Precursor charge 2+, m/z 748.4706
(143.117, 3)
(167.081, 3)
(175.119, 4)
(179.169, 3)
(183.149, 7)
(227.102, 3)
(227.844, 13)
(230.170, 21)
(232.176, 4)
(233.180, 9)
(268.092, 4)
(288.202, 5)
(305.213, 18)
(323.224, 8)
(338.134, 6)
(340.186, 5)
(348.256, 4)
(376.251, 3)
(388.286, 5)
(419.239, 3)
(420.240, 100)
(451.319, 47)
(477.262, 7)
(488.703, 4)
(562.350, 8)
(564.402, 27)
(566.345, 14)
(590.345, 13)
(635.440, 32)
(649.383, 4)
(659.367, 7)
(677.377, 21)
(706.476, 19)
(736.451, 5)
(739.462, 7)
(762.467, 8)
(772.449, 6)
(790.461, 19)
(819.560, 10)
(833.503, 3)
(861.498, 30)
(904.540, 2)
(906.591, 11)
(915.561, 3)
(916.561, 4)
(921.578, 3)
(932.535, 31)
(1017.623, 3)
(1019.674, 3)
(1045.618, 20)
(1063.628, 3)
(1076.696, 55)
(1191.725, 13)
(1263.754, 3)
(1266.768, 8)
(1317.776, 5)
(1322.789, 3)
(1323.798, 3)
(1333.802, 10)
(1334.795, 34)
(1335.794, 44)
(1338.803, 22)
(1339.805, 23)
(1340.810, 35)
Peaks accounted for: y1+ +K[TMTpro] = 451.319, y2+ +L = 564.402, y3+ +A = 635.440, y4+ +A = 706.476, y5+ +L = 819.560, y6+ +S = 906.591, y7+ +L = 1019.674, y8+ +G = 1076.696, b1+ +[TMTpro]-N[Deamidated] = 420.240, b2+ +G = 477.262, b3+ +L = 590.345, b4+ +S = 677.377, b5+ +L = 790.461, b6+ +A = 861.498, b7+ +A = 932.535, b8+ +L = 1045.618, b4-H2O+ = 659.367, b5-H2O+ = 772.449, a3+ = 562.350, a4+ = 649.383, a5+ = 762.467, a6+ = 833.503, a7+ = 904.540, a8+ = 1017.623, p-H2O++ = 739.462, tag ion = 305.213
Top hit: [TMTpro]-N[Deamidated]GLSLAALK[TMTpro]
P(correct): 0.99
Modified residues: a TMTpro tag on the N-terminus, deamidation on N1 and a TMTpro tag on K9 | Theoretical neutral mass: 1494.9267 Da | Share of listed intensity explained: 59% | Bond coverage: 8 of 8 | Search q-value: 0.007 | Stretches of unproven order: none

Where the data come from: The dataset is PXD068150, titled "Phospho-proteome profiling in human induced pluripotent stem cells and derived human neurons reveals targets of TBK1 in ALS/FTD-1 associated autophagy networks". The sample is from Homo sapiens. Conditions of this sample: method: TMTpro 18-plex, Orbitrap HCD MS2. Protease: trypsin. Fragmentation = HCD.